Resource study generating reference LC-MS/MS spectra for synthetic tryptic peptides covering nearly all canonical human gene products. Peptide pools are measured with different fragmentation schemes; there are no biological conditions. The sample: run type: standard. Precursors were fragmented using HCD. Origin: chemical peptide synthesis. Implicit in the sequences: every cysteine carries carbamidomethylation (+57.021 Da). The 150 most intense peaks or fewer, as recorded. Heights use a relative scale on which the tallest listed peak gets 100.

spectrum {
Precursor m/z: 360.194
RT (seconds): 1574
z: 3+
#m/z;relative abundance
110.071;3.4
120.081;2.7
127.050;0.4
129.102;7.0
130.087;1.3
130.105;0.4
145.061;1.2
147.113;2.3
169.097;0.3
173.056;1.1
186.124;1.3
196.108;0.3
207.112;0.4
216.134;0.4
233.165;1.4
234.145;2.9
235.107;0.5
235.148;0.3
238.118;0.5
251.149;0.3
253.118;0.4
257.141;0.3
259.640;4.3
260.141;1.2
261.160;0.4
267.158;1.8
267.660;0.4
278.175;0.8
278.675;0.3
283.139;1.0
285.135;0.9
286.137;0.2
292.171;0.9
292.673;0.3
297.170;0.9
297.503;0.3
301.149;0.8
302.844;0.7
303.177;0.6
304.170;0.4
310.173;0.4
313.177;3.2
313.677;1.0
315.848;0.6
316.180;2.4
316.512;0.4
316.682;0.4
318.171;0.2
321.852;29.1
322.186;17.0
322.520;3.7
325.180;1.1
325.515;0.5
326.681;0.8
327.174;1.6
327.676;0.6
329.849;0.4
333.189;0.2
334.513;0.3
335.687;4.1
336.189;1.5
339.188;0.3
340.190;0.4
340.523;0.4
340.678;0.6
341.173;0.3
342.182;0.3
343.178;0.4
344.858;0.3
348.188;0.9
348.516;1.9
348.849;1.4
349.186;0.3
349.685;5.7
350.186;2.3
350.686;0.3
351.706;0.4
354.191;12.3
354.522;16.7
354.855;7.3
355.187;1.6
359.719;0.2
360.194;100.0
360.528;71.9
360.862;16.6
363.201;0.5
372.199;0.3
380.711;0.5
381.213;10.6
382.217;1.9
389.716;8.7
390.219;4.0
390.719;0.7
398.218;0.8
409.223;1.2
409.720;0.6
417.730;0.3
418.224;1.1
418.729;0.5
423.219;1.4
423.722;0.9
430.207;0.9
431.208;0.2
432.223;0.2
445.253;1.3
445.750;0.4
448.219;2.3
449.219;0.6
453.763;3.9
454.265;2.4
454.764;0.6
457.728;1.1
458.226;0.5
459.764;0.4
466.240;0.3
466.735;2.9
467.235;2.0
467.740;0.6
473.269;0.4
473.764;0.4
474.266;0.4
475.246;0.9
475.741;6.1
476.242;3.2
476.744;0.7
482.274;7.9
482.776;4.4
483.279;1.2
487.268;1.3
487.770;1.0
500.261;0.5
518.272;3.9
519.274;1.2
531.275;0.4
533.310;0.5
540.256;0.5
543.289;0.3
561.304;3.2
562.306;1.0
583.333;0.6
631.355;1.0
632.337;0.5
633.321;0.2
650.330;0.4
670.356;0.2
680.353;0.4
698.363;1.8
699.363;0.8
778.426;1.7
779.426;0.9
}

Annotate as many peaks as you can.
110.071 immonium H, 120.081 immonium F, 129.102 y1-H2O, 130.087 y1-NH3, 130.105 y1-H2O isotope, 145.061 a2, 147.113 y1, 173.056 b2, 186.124 internal GK, 207.112 internal FS-CO, 216.134 y2-H2O, 233.165 internal FL-CO, 234.145 y2, 235.107 internal FS, 235.148 y2 isotope, 251.149 internal LH, 257.141 internal HF-CO, 259.640 y4++, 260.141 y4++ isotope, 261.160 internal FL, 283.139 b3-H2O, 285.135 internal HF, 286.137 internal HF isotope, 301.149 b3, 302.844 y7+++, 303.177 y7+++ isotope, 316.180 y5++, 316.682 y5++ isotope, 321.852 y8+++, 322.186 y8+++ isotope, 322.520 y8+++ 2nd isotope, 340.678 b6-H2O++, 341.173 b6-NH3++, 349.685 b6++, 350.186 b6++ isotope, 350.686 b6++ 2nd isotope, 354.191 precursor-H2O+++, 354.522 precursor-NH3+++, 354.855 precursor-NH3+++ isotope, 355.187 precursor-NH3+++ 2nd isotope, 360.194 precursor+++, 360.528 precursor+++ isotope, 360.862 precursor+++ 2nd isotope, 363.201 y3-H2O, 380.711 y6-H2O++, 381.213 y3, 382.217 y3 isotope, 389.716 y6++, 390.219 y6++ isotope, 390.719 y6++ 2nd isotope, 398.218 internal FLH, 423.219 b7++, 423.722 b7++ isotope, 430.207 b4-H2O, 431.208 b4-H2O isotope, 445.253 y7-NH3++, 445.750 y7-NH3++ isotope, 448.219 b4, 449.219 b4 isotope, 453.763 y7++, 454.265 y7++ isotope, 454.764 y7++ 2nd isotope, 457.728 b8-H2O++, 458.226 b8-H2O++ isotope, 466.735 b8++, 467.235 b8++ isotope, 467.740 b8++ 2nd isotope, 473.269 y8-H2O++, 473.764 y8-NH3++, 474.266 y8-NH3++ isotope, 482.274 y8++, 482.776 y8++ isotope, 483.279 y8++ 2nd isotope, 500.261 y4-H2O, 518.272 y4, 519.274 y4 isotope, 533.310 a5, 543.289 b5-H2O, 561.304 b5, 562.306 b5 isotope, 631.355 y5, 680.353 b6-H2O, 698.363 b6, 699.363 b6 isotope, 778.426 y6, 779.426 y6 isotope

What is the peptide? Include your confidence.
DGKFLHFSK - very high, 99%